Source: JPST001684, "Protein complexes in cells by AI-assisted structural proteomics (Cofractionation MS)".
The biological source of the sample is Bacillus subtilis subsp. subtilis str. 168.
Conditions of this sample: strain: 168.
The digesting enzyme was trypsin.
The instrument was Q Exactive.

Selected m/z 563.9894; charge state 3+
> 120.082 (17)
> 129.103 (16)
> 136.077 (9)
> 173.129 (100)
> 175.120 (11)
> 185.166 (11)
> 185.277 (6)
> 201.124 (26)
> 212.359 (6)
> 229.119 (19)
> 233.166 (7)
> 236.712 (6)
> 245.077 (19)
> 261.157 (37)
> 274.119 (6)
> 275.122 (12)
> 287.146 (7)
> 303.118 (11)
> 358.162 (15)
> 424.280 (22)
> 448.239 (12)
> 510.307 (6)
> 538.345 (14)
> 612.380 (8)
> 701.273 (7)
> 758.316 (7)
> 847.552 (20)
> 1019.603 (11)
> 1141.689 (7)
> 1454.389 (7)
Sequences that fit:
1. TVIDEIGDPLVHLIR - 90%
Modifications: none
Formula: C76H128N20O23
Mass error: +0.1 ppm
Explained intensity: 57%
Cleavages seen: 5 of 14
Source protein: Chemotaxis protein CheA (cheA, P29072)
Protein positions: 393-407
Order not fixed by the main ion series: T1-V2, I3-I6, G7-D8, P9-V11, H12-I14
Peak labels: a2 = 173.129, y1 = 175.120, b2 = 201.124, internal-ID = 229.119, internal-DE = 245.077, internal-IDE = 358.162, y7++ = 424.280, y9++ = 510.307, y4 = 538.345, y7 = 847.552, y9 = 1019.603